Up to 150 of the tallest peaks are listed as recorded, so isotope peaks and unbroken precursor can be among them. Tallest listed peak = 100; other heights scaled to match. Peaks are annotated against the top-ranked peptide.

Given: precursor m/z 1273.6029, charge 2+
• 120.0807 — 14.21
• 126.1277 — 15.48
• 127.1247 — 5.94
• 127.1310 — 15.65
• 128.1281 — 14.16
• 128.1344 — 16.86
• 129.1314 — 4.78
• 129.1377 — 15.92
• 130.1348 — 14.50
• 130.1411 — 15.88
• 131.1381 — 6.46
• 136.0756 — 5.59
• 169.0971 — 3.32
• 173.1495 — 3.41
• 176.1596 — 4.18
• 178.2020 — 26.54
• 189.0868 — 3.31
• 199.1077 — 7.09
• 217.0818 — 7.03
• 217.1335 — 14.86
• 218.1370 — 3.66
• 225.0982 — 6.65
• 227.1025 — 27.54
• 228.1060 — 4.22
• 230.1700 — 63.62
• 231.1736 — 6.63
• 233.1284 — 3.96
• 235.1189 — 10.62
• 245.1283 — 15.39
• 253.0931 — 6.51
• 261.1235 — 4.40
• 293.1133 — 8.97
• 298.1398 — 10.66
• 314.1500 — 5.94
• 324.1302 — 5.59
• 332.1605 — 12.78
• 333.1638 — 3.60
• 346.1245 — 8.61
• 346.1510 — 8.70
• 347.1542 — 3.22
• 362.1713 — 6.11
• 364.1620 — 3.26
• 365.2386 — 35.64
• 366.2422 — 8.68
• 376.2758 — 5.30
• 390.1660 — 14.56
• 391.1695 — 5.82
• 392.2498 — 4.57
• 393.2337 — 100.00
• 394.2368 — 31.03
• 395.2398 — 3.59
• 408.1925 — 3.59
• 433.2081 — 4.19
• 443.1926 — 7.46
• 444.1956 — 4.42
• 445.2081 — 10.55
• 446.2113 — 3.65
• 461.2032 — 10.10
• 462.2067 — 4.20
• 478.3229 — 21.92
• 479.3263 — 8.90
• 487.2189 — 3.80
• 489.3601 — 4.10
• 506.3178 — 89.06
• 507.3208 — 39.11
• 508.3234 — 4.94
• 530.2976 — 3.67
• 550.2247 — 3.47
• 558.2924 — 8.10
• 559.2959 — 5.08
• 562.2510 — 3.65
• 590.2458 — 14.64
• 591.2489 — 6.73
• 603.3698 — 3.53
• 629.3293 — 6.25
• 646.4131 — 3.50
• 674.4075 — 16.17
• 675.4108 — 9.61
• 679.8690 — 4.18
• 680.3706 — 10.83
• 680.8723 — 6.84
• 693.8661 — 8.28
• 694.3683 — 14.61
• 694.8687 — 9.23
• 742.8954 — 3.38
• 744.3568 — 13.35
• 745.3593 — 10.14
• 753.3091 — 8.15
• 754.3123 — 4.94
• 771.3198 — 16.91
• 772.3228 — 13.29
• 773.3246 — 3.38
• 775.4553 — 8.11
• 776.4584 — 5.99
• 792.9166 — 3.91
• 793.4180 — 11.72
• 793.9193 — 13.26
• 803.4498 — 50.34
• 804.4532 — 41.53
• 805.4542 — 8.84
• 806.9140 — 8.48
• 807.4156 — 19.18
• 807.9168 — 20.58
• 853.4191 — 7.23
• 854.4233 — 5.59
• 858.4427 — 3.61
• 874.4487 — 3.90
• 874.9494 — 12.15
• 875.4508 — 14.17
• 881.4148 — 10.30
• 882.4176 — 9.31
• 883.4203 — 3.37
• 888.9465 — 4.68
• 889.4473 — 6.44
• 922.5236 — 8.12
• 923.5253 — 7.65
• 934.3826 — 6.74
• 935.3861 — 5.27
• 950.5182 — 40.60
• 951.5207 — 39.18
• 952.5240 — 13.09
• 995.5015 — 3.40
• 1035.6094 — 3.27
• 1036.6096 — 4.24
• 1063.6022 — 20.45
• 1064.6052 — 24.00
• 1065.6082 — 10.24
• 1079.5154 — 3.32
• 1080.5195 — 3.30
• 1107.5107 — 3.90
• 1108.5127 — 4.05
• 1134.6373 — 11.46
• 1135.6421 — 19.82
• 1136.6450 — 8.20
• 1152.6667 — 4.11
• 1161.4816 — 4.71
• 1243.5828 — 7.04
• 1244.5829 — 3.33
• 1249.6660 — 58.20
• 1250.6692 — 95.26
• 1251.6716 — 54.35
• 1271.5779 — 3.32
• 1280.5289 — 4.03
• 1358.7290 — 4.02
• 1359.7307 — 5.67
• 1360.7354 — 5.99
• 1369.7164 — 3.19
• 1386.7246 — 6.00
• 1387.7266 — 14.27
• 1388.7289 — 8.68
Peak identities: 771.3198: y6; 934.3826: y7; 393.2337: b1; 506.3178: b2; 603.3698: b3; 674.4075: b4; 803.4498: b5; 950.5182: b6; 1063.6022: b7; 1134.6373: b8; 1249.6660: b9; 1386.7246: b10; 693.8661: b10^2; 806.9140: b12^2; 293.1133: y2-H2O; 753.3091: y6-H2O; 365.2386: a1; 478.3229: a2; 646.4131: a4; 775.4553: a5; 922.5236: a6; 1035.6094: a7; 1358.7290: a10; 169.0971: int(PA); 189.0868: int(SE-CO); 199.1077: int(PE-CO); 217.0818: int(SE); 217.1335: int(PF-CO); 225.0982: int(DH-CO); 227.1025: int(PE); 233.1284: int(YP-CO); 235.1189: int(HP); 245.1283: int(PF); 253.0931: int(DH); 261.1235: int(YP); 298.1398: int(PAE); 314.1500: int(PFS-H2O); 324.1302: int(ADH); 332.1605: int(PFS); 346.1245: int(SEE); 346.1510: int(HPE-H2O); 364.1620: int(HPE); 390.1660: int(PEY); 408.1925: int(YPF); 445.2081: int(PAEF); 461.2032: int(PFSE); 487.2189: int(PEYP); 558.2924: int(PAEFL); 590.2458: int(PFSEE); 629.3293: int(PAEFLA); 120.0807: imm(F); 136.0756: imm(Y); 230.1700: whole tag; 126.1277: reporter ion; 127.1247: reporter ion; 127.1310: reporter ion; 128.1281: reporter ion; 128.1344: reporter ion; 129.1314: reporter ion; 129.1377: reporter ion; 130.1348: reporter ion; 130.1411: reporter ion; 131.1381: reporter ion; 218.1370: int(PF-CO) isotope; 228.1060: int(PE) isotope; 231.1736: whole tag isotope; 333.1638: int(PFS) isotope; 347.1542: int(HPE-H2O) isotope; 366.2422: a1 isotope; 391.1695: int(PEY) isotope; 394.2368: b1 isotope; 395.2398: b1 2nd isotope; 446.2113: int(PAEF) isotope; 462.2067: int(PFSE) isotope; 479.3263: a2 isotope; 507.3208: b2 isotope; 508.3234: b2 2nd isotope; 559.2959: int(PAEFL) isotope; 591.2489: int(PFSEE) isotope; 675.4108: b4 isotope; 754.3123: y6-H2O isotope; 772.3228: y6 isotope; 773.3246: y6 2nd isotope; 776.4584: a5 isotope; 804.4532: b5 isotope; 805.4542: b5 2nd isotope; 923.5253: a6 isotope; 935.3861: y7 isotope; 951.5207: b6 isotope; 952.5240: b6 2nd isotope; 1036.6096: a7 isotope; 1064.6052: b7 isotope; 1065.6082: b7 2nd isotope; 1359.7307: a10 isotope; 1360.7354: a10 2nd isotope
Hits:
* (tmt)-YLPAEFLADHPEYPFSEEY | confident, 99%
Matched intensity: 71%
Bonds covered: 12 of 18
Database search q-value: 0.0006
Protein's organism: Mus musculus
Order taken from the database: P11-E12, P14-Y19

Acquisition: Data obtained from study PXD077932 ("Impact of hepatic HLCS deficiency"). Species of origin: Mus musculus. Sample details: run type: fraction series; material: liver; genotype: Hlcs floxed; time: 24 h fasted; tmt mix: eGFP-injected control and iCre-injected Hlcs liver knockout; fraction: 13. Digested with trypsin. Spectra were acquired by HCD fragmentation; the instrument was Orbitrap Fusion Lumos.